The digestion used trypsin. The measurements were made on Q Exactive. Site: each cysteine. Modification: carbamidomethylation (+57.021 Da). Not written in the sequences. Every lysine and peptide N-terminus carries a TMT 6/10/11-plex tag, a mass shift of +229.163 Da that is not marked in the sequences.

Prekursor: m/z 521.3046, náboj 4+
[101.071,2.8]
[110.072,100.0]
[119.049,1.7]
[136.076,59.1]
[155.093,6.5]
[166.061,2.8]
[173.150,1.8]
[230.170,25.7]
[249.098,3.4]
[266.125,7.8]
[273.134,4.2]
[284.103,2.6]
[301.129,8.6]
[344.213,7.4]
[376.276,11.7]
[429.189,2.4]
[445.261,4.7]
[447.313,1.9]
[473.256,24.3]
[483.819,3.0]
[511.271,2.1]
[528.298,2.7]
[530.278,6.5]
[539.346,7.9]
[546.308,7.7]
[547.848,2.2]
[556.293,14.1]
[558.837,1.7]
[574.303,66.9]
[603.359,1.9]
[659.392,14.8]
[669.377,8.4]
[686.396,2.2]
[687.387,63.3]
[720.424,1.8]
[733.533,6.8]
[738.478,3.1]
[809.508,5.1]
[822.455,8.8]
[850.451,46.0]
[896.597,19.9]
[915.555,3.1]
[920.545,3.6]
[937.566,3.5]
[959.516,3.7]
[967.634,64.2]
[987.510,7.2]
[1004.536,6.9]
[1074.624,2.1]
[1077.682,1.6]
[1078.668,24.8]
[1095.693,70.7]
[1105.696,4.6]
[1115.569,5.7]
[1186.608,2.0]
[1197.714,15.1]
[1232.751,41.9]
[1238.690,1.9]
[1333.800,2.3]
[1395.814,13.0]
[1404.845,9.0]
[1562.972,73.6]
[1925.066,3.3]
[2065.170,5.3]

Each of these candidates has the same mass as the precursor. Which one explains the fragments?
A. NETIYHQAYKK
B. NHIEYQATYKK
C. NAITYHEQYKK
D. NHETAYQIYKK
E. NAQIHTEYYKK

It is A, NETIYHQAYKK.

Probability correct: 99%
Identified fragments: 376.276 is y_1 | 733.533 is y_2 | 896.597 is y_3 | 967.634 is y_4 | 1095.693 is y_5 | 1232.751 is y_6 | 1395.814 is y_7 | 344.213 is b_1 | 473.256 is b_2 | 574.303 is b_3 | 687.387 is b_4 | 850.451 is b_5 | 987.510 is b_6 | 1115.569 is b_7 | 1186.608 is b_8 | 1078.668 is y_5-NH3 | 556.293 is b_3-H2O | 669.377 is b_4-H2O | 445.261 is a_2 | 546.308 is a_3 | 659.392 is a_4 | 822.455 is a_5 | 959.516 is a_6 | 266.125 is internal HQ | 273.134 is internal YH-CO | 301.129 is internal YH | 429.189 is internal YHQ | 720.424 is internal QAYK | 101.071 is immonium Q | 110.072 is immonium H | 136.076 is immonium Y | 230.170 is whole tag